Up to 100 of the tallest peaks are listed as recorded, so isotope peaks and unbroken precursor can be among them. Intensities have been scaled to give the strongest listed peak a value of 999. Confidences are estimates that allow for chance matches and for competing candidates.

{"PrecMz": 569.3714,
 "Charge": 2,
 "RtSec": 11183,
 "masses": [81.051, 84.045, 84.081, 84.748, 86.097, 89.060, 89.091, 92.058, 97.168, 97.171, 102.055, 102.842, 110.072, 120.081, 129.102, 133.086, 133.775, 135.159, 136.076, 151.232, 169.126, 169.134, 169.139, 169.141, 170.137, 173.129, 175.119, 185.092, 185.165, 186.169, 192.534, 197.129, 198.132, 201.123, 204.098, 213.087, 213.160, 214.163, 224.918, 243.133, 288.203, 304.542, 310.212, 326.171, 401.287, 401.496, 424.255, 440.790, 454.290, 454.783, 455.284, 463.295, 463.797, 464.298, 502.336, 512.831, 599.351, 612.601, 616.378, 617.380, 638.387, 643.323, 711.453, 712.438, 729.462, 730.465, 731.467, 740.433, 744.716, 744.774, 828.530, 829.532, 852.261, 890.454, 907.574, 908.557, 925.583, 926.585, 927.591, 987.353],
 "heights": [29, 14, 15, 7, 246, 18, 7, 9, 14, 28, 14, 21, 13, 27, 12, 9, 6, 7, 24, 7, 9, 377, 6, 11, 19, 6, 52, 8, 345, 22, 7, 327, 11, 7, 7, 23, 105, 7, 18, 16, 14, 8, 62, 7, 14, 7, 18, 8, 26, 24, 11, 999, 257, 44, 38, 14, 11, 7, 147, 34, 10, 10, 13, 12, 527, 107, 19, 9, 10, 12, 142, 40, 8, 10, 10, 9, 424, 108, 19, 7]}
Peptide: LVPVLNTILR
Reliability: very high
PTMs: none; Molecular formula: C53H96N14O13; Calculated monoisotopic mass: 1136.7281 Da; Precursor mass error: +0.1 ppm; Matched intensity: 90%; Bond coverage: 9 of 9; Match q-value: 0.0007; Neutral mass: 1136.728 Da
Assignments: y(8)++ (463.30) | y(6)+ (729.46) | y(8)+ (925.58) | VP-CO internal (169.13) | a(2)+ (185.17) | VP internal (197.13) | y(8)++ iso1 (463.80) | imm L/I (86.10) | y(5)+ (616.38) | y(7)+ (828.53) | y(8)+ iso1 (926.59) | y(6)+ iso1 (730.47) | b(2)+ (213.16) | b(3)+ (310.21) | y(1)+ (175.12) | y(8)++ iso2 (464.30) | y(7)+ iso1 (829.53) | y(4)+ (502.34) | y(5)+ iso1 (617.38) | y(8)-H2O++ (454.29) | y(8)-NH3++ (454.78) | a(2)+ iso1 (186.17) | VP-CO internal iso1 (170.14) | y(8)+ iso2 (927.59) | y(6)+ iso2 (731.47) | PVLN internal (424.26) | y(2)+ (288.20) | y(9)++ (512.83) | y(3)+ (401.29) | y(6)-H2O+ (711.45) | y(6)-NH3+ (712.44) | y(5)-NH3+ (599.35) | y(8)-NH3++ iso1 (455.28) | VP internal iso1 (198.13) | y(8)-H2O+ (907.57) | PVLNTI internal (638.39) | y(8)-NH3+ (908.56) | b(2)+ iso1 (214.16)

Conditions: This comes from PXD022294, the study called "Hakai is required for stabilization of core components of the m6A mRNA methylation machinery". The material is from Drosophila melanogaster. Experimental condition: strain: S2R+; material: cells; genotype: control knockdown (lacZ dsRNA). The protein sample was treated with trypsin for digestion. Fragmentation was carried out by HCD, with Q Exactive Plus as the instrument.